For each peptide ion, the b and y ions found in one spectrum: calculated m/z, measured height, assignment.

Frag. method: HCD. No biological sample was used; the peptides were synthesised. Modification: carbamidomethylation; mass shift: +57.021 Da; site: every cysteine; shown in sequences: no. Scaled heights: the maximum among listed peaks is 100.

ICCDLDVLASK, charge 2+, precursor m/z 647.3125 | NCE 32
147.1128 9 y1+
234.1448 28 y2+
274.1220 43 b2+
305.1819 33 y3+
418.2660 34 y4+
434.1526 4 b3+
510.7552 5 y9++
517.3344 22 y5+
549.1796 9 b4+
590.7704 59 y10++
632.3614 26 y6+
745.4454 23 y7+
777.2906 3 b6+
860.4724 48 y8+
876.3590 7 b7+
1020.5031 100 y9+
1180.5337 27 y10+

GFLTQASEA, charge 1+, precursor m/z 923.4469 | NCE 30
205.0972 91 b2+
318.1812 100 b3+
419.2289 88 b4+
505.2253 30 y5+
618.3246 50 b6+

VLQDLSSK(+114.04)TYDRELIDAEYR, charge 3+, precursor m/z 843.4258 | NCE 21
175.1190 7 y1+
213.1598 23 b2+
338.1823 14 y2+
341.2183 17 b3+
456.2453 12 b4+
538.2620 12 y4+
569.3293 20 b5+
582.8040 19 y9++
653.2889 12 y5+
721.8492 10 y11++
766.3730 18 y6+
772.3730 24 y12++
825.4101 26 b13++
881.9521 12 b14++
893.4420 22 y13++
936.9579 35 y14++
980.4739 100 y15++
1037.0160 34 y16++
1094.5294 78 y17++
1096.0475 13 b18++
1158.5587 89 y18++

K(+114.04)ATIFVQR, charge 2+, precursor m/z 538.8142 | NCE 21
175.1190 8 y1+
303.1775 15 y2+
314.1823 47 b2+
402.2459 16 y3+
415.2299 20 b3+
528.3140 24 b4+
549.3143 49 y4+
662.3984 27 y5+
675.3824 10 b5+
763.4461 100 y6+
774.4509 12 b6+
834.4832 15 y7+
902.5094 8 b7+

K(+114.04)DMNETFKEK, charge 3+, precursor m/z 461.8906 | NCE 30
147.1128 33 y1+
276.1554 39 y2+
326.6869 27 y5++
358.1721 22 b2+
366.6527 3 b5++
391.2082 6 y6++
404.2504 39 y3+
448.2296 15 y7++
489.2126 25 b3+
513.7499 42 y8++
551.3188 100 y4+
554.7582 3 b8++
571.2634 72 y9++
603.2555 19 b4+
619.2795 5 b9++
652.3665 80 y5+
732.2981 11 b5+
781.4091 25 y6+
833.3458 2 b6+
895.4520 25 y7+
1026.4924 10 y8+
1141.5194 13 y9+

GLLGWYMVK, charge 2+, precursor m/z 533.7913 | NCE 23
147.1128 8 y1+
171.1128 29 b2+
246.1812 4 y2+
284.1969 16 b3+
341.2183 5 b4+
363.6858 1 y5++
377.2217 4 y3+
448.7386 51 y7++
505.2806 2 y8++
527.2977 2 b5+
540.2850 11 y4+
726.3643 18 y5+
783.3858 100 y6+
821.4014 1 b7+
896.4698 62 y7+
920.4698 3 b8+

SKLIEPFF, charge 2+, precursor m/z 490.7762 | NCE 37
166.0863 100 y1+
216.1343 28 b2+
286.1761 3 b5++
313.1547 36 y2+
329.2183 26 b3+
334.7025 3 b6++
410.2074 15 y3+
442.3024 21 b4+
571.3450 32 b5+
668.3978 11 b6+
815.4662 4 b7+

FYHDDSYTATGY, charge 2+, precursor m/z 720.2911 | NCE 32
182.0812 100 y1+
239.1026 84 y2+
311.1390 1 b2+
340.1503 27 y3+
411.1874 3 y4+
448.1979 28 b3+
512.2351 1 y5+
515.2010 7 b8++
550.7196 3 b9++
563.2249 13 b4+
601.2435 3 b10++
629.7542 1 b11++
678.2518 21 b5+
765.2839 30 b6+
928.3472 29 b7+
1029.3949 20 b8+
1100.4320 18 b9+
1201.4796 3 b10+
1258.5011 2 b11+

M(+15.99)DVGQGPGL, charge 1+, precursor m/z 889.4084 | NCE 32
263.0696 71 b2+
286.1761 98 y3+
343.1976 87 y4+
362.1380 100 b3+
419.1595 23 b4+
528.2776 23 y6+
547.2181 22 b5+
604.2396 26 b6+
627.3461 9 y7+

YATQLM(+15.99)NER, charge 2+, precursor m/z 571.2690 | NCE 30
175.1190 22 y1+
235.1077 70 b2+
304.1616 9 y2+
336.1554 15 b3+
339.6656 2 y5++
403.6949 8 y6++
418.2045 27 y3+
454.2187 25 y7++
464.2140 3 b4+
565.2399 48 y4+
678.3239 100 y5+
806.3825 45 y6+
907.4302 84 y7+
978.4673 25 y8+